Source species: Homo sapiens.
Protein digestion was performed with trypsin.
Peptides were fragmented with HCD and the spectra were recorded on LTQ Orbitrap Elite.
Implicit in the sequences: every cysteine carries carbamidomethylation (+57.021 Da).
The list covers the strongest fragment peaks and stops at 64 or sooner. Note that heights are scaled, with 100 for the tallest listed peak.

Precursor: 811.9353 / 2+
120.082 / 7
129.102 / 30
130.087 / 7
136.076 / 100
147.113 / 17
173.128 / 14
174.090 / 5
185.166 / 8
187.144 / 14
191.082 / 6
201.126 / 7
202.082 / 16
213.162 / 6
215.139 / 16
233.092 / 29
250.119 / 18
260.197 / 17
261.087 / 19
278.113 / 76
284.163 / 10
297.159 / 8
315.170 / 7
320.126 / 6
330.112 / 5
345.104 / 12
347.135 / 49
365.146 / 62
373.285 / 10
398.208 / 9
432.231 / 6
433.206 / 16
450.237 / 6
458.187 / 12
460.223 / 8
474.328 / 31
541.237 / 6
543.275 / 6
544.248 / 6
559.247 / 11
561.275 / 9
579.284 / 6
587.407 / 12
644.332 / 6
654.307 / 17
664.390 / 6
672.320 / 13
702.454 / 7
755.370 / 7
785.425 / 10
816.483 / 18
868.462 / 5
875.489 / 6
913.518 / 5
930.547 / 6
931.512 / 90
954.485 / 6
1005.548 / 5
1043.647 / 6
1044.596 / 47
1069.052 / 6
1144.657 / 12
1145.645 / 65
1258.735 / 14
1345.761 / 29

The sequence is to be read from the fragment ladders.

Converting the precursor at m/z 811.9353 (2+) to neutral mass gives 1621.856 Da.

Starting from water plus a proton (19.018), the y series reads from the C-terminus:
y1 147.113: +128.095 = K
y2 260.197: +113.084 = L/I
y3 373.285: +113.088 = L/I
y4 474.328: +101.043 = T
y5 587.407: +113.079 = L/I
y7 816.483: +229.076 = possibly D + N (order not shown)
y8 931.512: +115.029 = perhaps D
y9 1044.596: +113.084 = L/I
y10 1145.645: +101.049 = T
y11 1258.735: +113.090 = L/I
y12 1345.761: +87.026 = S
From the last y ion up to MH+: 277.10 = possibly N + Y (order not shown)

b-ion series, N-terminus onward, starting at 1.007 (a proton):
b2 278.113: +277.106 = possibly N + Y (order not shown)
b3 365.146: +87.033 = S
b5 579.284: +214.138 = possibly L/I + T (order not shown)

The steps fix [277.106 Da]SLTL[115.029 Da][229.076 Da]LTLLK, where a mass stands for residues that they leave open. Read L as L or I.

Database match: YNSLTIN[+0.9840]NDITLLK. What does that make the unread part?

Gap 277.106 -> YN (277.106)
Gap 115.029 -> N[+0.9840] (115.027)
Gap 229.076 -> ND (229.070)
Peptide mass: 1621.856 Da (calculated).

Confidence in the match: 95%
Ion assignments: 129.10 is y1-H2O, 130.09 is y1-NH3, 136.08 is immonium Y, 147.11 is y1, 173.13 is int. SL-CO, 174.09 is int. NS-CO, 187.14 is int. LT-CO, 201.13 is int. SL, 202.08 is int. NS, 215.14 is int. LT, 250.12 is a2, 260.20 is y2, 261.09 is b2-NH3, 278.11 is b2, 315.17 is int. NSL, 345.10 is int. N[+0.9840]ND, 347.14 is b3-H2O, 365.15 is b3, 373.29 is y3, 458.19 is int. IN[+0.9840]ND, 460.22 is b4-H2O, 474.33 is y4, 561.28 is b5-H2O, 579.28 is b5, 587.41 is y5, 816.48 is y7, 931.51 is y8, 1044.60 is y9, 1145.65 is y10, 1258.74 is y11, 1345.76 is y12